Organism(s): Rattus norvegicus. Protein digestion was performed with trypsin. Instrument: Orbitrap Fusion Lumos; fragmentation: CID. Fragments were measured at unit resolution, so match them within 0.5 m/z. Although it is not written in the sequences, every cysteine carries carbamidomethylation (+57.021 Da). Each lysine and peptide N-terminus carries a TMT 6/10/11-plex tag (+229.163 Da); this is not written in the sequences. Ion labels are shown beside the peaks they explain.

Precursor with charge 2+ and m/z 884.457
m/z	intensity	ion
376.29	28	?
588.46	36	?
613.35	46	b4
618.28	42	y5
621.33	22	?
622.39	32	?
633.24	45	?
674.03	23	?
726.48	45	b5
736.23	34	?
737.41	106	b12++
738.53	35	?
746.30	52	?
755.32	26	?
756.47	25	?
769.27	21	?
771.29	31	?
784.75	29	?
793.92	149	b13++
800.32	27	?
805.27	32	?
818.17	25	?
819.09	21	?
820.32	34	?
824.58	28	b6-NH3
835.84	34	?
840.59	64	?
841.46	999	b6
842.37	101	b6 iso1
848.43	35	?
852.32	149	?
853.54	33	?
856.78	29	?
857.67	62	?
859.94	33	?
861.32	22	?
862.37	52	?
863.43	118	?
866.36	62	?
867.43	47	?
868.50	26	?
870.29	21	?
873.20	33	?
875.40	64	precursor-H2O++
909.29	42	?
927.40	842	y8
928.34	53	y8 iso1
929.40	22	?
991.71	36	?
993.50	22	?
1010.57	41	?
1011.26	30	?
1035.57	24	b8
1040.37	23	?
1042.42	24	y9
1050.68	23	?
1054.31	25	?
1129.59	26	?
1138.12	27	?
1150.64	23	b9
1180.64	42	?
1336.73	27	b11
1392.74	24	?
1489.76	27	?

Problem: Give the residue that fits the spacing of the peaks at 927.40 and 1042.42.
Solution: Gap of 115.02 observed, consistent with residue mass 115.03 for aspartate (D).

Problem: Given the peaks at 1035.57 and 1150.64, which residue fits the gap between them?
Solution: The gap is 115.07, which matches aspartate (D), residue mass 115.03.

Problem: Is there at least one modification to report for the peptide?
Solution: The answer is no.

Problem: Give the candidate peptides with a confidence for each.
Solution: NVAVLDPPDADHLY
Confidence: very strong, 99%

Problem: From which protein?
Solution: Cell division cycle and apoptosis regulator protein 1 (Ccar1, D4A2P1), residues 429 to 442; it is shared, with other genes numbering 1.

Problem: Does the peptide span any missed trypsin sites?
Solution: No site was missed.